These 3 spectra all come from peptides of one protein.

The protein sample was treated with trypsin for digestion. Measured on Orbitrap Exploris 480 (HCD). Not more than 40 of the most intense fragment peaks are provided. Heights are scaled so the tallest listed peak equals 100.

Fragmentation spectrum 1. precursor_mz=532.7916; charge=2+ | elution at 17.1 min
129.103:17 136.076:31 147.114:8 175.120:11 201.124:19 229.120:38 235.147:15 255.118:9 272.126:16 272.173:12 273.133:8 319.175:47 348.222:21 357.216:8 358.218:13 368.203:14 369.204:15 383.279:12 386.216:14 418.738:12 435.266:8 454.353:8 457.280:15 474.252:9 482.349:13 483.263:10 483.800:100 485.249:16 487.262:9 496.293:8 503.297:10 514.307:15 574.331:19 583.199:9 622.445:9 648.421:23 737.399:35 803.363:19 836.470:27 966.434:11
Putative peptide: VEVYAKEAR, probability 99%
Interpreted peaks:
175.120  y1
503.297  y4
574.331  y5
737.399  y6
369.204  y6(2+)
836.470  y7
418.738  y7(2+)
483.263  y8(2+)
229.120  b2
474.252  y8-H2O(2+)
201.124  a2
136.076  imm(Y)

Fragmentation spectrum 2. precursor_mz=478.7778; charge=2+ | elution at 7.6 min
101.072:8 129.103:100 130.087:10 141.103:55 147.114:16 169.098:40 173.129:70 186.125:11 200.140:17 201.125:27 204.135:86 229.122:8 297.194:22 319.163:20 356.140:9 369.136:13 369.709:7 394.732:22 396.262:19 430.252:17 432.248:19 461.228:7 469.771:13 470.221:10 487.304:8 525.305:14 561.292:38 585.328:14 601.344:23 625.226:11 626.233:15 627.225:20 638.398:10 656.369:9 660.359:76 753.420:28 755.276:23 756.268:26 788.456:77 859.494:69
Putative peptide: PAKVEIDGK, probability 99%
Interpreted peaks:
147.114  y1
204.135  y2
319.163  y3
432.248  y4
561.292  y5
660.359  y6
788.456  y7
394.732  y7(2+)
859.494  y8
430.252  y8(2+)
169.098  b2
297.194  b3
396.262  b4
525.305  b5
753.420  b7
129.103  y1-H2O
130.087  y1-NH3
186.125  y2-H2O
141.103  a2
469.771  parent-H2O(2+)
200.140  internal AK
201.125  internal VE-CO
229.122  internal VE

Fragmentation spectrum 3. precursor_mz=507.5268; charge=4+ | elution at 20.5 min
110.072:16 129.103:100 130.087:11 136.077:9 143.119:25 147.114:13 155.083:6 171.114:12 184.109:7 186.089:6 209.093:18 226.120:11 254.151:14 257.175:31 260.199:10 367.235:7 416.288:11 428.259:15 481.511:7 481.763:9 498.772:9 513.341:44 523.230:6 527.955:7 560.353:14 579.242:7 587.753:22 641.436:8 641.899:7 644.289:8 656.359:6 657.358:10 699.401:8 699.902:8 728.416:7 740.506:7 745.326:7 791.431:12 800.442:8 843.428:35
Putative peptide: NKGQW[Oxidation]DYHEIVKPGVLK, probability 85%
Interpreted peaks:
147.114  y1
260.199  y2
416.288  y4
513.341  y5
257.175  y5(2+)
641.436  y6
740.506  y7
560.353  y10(2+)
428.259  y11(3+)
699.401  y12(2+)
800.442  y13(2+)
745.326  b6
523.230  b8(2+)
587.753  b9(2+)
644.289  b10(2+)
129.103  y1-H2O
130.087  y1-NH3
791.431  y13-H2O(2+)
226.120  b2-NH3
579.242  b9-NH3(2+)
155.083  internal PG
186.089  internal GQ
254.151  internal PGV
367.235  internal PGVL
110.072  imm(H)
136.077  imm(Y)
699.902  y12(2+)+i

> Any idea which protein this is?
Dissimilatory-type sulfite reductase subunit beta (dsrB, A0A4P6HUH6, Solidesulfovibrio carbinolicus).

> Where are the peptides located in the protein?
NKGQWDYHEIVKPGVLK (37-53), PAKVEIDGK (238-246), VEVYAKEAR (324-332).

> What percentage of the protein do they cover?
Of the 387 residues in the protein, the peptides cover 35, or 9%.